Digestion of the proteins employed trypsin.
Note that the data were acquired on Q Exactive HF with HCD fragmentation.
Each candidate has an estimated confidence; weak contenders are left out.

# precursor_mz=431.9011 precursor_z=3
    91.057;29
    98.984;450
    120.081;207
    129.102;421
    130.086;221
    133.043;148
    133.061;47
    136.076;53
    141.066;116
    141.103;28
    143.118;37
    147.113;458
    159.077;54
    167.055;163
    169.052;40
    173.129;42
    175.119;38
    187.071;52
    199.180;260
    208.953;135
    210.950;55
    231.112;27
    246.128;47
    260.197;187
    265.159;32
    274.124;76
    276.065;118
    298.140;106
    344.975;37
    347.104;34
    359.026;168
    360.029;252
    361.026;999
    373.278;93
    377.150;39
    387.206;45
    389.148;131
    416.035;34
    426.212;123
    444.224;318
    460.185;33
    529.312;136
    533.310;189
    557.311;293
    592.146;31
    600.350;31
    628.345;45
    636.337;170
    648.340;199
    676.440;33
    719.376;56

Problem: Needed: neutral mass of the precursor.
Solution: First m/z − 1.00728, then × 3: 1292.681 Da.

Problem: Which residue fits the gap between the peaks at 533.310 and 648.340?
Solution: The step is 115.030; aspartate (D) has residue mass 115.027 and matches it.

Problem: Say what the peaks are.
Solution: immonium F 120.081, y1-H2O+ 129.102, y1-NH3+ 130.086, immonium C(cam) 133.043, y1+ 147.113, y2+ 260.197, internal ADC(cam) 347.104, y3+ 373.278, b3-H2O+ 387.206, internal DC(cam)L 389.148, b4-H2O+ 444.224, internal LADC(cam) 460.185, y4+ 533.310, b5-H2O+ 557.311, b6-H2O+ 628.345, y5+ 648.340, y6+ 719.376

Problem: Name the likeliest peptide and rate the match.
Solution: EFKGLADC(cam)LIK
Estimated confidence: 99%

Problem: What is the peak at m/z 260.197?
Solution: m/z 260.197 represents y2+, namely the last 2 residues (IK), charge 1+.

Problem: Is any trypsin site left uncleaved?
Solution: 1 found, after K3.

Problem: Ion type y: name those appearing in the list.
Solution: y1, y2, y3, y4, y5 and y6.